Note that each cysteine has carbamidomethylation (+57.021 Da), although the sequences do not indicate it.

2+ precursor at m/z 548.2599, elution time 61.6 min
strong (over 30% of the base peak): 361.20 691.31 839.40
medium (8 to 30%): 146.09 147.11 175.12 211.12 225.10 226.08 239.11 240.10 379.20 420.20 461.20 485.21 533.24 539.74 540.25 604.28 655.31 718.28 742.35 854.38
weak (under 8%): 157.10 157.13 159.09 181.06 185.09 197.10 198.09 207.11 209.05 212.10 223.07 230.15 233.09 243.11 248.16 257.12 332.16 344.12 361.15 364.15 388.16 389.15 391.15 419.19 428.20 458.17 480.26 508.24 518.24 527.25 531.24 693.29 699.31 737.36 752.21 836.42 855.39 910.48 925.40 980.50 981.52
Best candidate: QQPSFEMTK
Assignment confidence: confident, 99%
PTMs: none | Chemical formula: C47H74N12O16S | Theoretical neutral mass: 1094.5066 Da | Error: -1.3 ppm | Share of listed intensity explained: 48% | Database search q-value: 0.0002 | From protein: YIP1 family protein (B9G79_11085, A0A1Z3N9D3) | Location: 12-20
Fragment assignments:
mz,ion
147.11,y1 +K
248.16,y2 +T
379.20,y3 +M
508.24,y4 +E
655.31,y5 +F
742.35,y6 +S
839.40,y7 +P
420.20,y7(2+)
257.12,b2 +QQ
230.15,y2-H2O
361.20,y3-H2O
239.11,b2-H2O
240.10,b2-NH3
699.31,b6-H2O
539.74,parent-NH3(2+)
157.10,int PS-CO
185.09,int PS
233.09,int MT
332.16,int PSF
364.15,int SFE
461.20,int PSFE
693.29,int PSFEMT
Another precursor seems to contribute: QNYSAGDWR (2+), giving y1 175.12, b2 243.11, y4 533.24, y5 604.28, y6 691.31, y7 854.38

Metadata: Sample details: organism: Bdellovibrio bacteriovorus; material: cells; extract: whole cell extract; method: Q Exactive, HCD, 120 min gradient. Protease for the digest: trypsin. Fragmentation used: HCD.